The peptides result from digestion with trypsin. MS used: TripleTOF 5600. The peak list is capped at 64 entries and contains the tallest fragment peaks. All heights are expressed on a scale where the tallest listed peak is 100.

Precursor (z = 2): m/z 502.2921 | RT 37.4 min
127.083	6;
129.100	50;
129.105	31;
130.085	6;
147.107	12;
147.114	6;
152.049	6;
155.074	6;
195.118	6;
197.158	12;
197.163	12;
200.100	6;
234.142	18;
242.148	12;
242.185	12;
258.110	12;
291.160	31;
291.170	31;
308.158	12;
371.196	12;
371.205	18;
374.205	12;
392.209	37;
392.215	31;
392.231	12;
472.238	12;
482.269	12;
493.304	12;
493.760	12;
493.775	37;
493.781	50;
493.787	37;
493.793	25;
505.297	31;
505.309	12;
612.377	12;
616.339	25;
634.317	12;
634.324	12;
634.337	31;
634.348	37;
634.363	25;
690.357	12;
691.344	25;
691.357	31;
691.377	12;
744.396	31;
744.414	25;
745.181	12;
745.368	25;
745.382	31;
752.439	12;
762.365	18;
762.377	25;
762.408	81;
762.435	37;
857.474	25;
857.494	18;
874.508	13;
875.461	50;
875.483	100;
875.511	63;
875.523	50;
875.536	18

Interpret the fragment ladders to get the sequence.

The precursor appears at m/z 502.2921 with charge 2+; its neutral mass is 1002.570 Da.

y series | from C-terminus | start H2O + H+ (19.018):
y1 147.114: +128.096 = K
y2 234.142: +87.028 = S
y3 291.170: +57.028 = G
y4 392.215: +101.045 = T
y5 505.297: +113.082 = L/I
y6 634.337: +129.040 = E
y7 762.408: +128.071 = Q
y8 875.483: +113.075 = L/I
Delta (MH+ - last y): 128.09 = K

Starting from a proton (1.007), the b series reads from the N-terminus:
b2 242.185: +241.178 = a gap that fits K + L/I (order open)
b 612.377: +370.192 = an unread stretch
b 857.474: +245.097 = a gap that fits M + N (order open)
Beyond the last b ion, up to the whole peptide (MH+, less water): 128.09 = K

For the matched peptide, KLQELTGSK, the calculated mass is 1002.571 Da. Telling L from I takes more than these masses.

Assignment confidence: very high, 99%
Interpreted peaks: 147.114 = y1, 234.142 = y2, 291.170 = y3, 392.215 = y4, 505.297 = y5, 634.337 = y6, 762.408 = y7, 875.483 = y8, 242.185 = b2, 612.377 = b5, 857.474 = b8, 130.085 = y1-NH3, 374.205 = y4-H2O, 616.339 = y6-H2O, 744.396 = y7-H2O, 745.368 = y7-NH3, 482.269 = b4-NH3, 752.439 = b7-H2O, 493.781 = precursor-NH3 2+, 472.238 = internal-QELT